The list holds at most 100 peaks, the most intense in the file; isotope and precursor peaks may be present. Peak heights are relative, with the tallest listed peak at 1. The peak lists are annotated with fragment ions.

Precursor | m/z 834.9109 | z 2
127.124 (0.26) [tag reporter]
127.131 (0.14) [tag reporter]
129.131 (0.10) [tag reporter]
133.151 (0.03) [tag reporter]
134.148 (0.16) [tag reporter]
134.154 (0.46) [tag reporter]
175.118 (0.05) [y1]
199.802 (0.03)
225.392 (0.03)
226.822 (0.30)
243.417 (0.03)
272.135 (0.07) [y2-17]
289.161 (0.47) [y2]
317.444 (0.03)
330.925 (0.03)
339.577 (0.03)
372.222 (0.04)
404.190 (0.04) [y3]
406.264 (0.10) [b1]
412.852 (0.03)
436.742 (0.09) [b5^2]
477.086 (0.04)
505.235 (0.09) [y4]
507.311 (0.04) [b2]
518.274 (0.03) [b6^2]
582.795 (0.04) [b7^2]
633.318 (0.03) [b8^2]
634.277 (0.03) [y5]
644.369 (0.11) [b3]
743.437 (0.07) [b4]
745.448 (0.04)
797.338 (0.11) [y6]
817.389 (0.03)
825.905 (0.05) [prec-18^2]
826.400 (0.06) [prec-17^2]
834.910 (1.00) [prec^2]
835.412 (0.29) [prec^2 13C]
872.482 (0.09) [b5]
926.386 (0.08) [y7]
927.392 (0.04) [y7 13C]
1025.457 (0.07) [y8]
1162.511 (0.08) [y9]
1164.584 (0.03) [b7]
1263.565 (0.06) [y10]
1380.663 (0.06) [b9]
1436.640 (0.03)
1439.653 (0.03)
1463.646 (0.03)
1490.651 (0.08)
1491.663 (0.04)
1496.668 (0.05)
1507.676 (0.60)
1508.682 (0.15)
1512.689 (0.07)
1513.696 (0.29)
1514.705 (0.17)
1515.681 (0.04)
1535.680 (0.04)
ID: [+304.2071]-TTHVEYETDNR (firm)
Mods: a TMTpro tag on the N-terminus
Molecular formula: C64[13C]7H110N18[15N]2O26
Calculated monoisotopic mass: 1667.8076 Da
Intensity explained: 66%
Cleavages seen: 10 of 10
Organism: Bdellovibrio bacteriovorus
Precursor neutral mass: 1667.807 Da
Order not shown by the fragments: none

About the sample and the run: The proteins were cleaved with trypsin. Acquisition was done on Orbitrap Fusion Lumos.